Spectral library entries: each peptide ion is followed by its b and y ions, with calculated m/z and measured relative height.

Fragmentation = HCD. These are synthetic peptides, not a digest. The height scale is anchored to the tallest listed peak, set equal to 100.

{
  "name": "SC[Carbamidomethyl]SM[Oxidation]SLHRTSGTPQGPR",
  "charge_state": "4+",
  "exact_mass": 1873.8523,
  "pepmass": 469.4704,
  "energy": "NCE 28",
  "mz": [329.193, 277.656, 661.285, 554.305, 457.252, 543.271, 697.368, 597.310, 248.070, 610.761, 596.614, 441.192, 272.172, 175.119, 514.260, 712.374, 488.210, 407.510, 165.100],
  "intensity": [100, 88, 71, 57, 55, 54, 27, 27, 25, 22, 16, 13, 11, 10, 7, 6, 2, 2, 2],
  "ann": ["y3", "y5^2", "b12^2", "y5", "y4", "y15^3", "y13^2", "y11^2", "b2", "b11^2", "y16^3", "b12^3", "y2", "y1", "y14^3", "y7", "b8^2", "b11^3", "y3^2"]
}

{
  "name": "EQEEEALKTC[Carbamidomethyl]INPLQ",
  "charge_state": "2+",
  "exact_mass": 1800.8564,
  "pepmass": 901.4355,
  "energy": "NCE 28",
  "mz": [357.213, 147.076, 1445.658, 260.160, 471.256, 258.108, 973.514, 716.273, 829.357, 387.151, 1157.635, 1086.598, 723.332, 771.859, 1058.500, 1286.677, 516.194, 1331.615, 645.236, 1218.531, 1544.762, 1415.720, 845.419, 957.452, 609.769, 1655.795, 744.371, 666.311],
  "intensity": [100, 58, 29, 20, 19, 19, 19, 15, 12, 10, 8, 8, 7, 7, 7, 7, 7, 6, 6, 6, 5, 4, 4, 3, 2, 2, 2, 1],
  "ann": ["y3", "y1", "b12", "y2", "y4", "b2", "y8", "b6", "b7", "b3", "y10", "y9", "b12^2", "b13^2", "b9", "y11", "b4", "b11", "b5", "b10", "y13", "y12", "y7", "b8", "b10^2", "b14", "y6", "b11^2"]
}

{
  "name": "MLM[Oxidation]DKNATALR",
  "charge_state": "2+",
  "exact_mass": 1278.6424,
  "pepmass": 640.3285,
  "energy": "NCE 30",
  "mz": [518.266, 645.368, 888.490, 574.808, 531.325, 175.119, 773.463, 1035.525, 245.132, 460.288, 359.240, 392.167, 507.194, 387.235],
  "intensity": [100, 60, 56, 48, 32, 32, 31, 29, 24, 16, 11, 11, 3, 3],
  "ann": ["y9^2", "y6", "y8", "y10^2", "y5", "y1", "y7", "y9", "b2", "y4", "y3", "b3", "b4", "y7^2"]
}